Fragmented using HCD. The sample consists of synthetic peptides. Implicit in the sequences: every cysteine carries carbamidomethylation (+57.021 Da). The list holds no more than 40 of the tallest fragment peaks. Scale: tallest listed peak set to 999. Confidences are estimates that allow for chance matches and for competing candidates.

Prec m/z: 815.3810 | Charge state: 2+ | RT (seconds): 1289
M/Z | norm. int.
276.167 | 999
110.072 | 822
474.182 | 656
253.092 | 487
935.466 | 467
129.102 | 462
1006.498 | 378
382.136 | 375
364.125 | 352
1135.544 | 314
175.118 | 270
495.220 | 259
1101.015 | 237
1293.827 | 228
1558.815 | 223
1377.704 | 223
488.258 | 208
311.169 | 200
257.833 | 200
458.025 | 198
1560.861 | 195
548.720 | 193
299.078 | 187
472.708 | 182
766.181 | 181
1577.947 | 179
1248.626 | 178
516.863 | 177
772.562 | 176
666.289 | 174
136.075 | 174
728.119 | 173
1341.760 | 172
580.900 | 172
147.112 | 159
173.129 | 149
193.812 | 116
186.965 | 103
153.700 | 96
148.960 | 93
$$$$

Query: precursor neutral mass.
1628.747 Da. Working: subtract the proton mass 1.00728 from the m/z, then multiply by 2.

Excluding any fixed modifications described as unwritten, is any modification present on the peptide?
None to report.

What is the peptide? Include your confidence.
HDELEAPSMKTDTR (confidence 99%)

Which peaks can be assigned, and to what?
y1 at 175.118, y2 at 276.167, y8 at 935.466, y9 at 1006.498, y10 at 1135.544, y11 at 1248.626, b2 at 253.092, b3 at 382.136, b4 at 495.220, b3-H2O at 364.125, immonium H at 110.072

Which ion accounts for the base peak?
That's y2 at m/z 276.167, in other words the last 2 residues (TR), charge 1+.

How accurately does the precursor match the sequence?
The calculated m/z is 815.3805, so the error is +0.6 ppm.

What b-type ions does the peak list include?
b2, b3 and b4.

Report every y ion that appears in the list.
y1, y2, y8, y9, y10 and y11.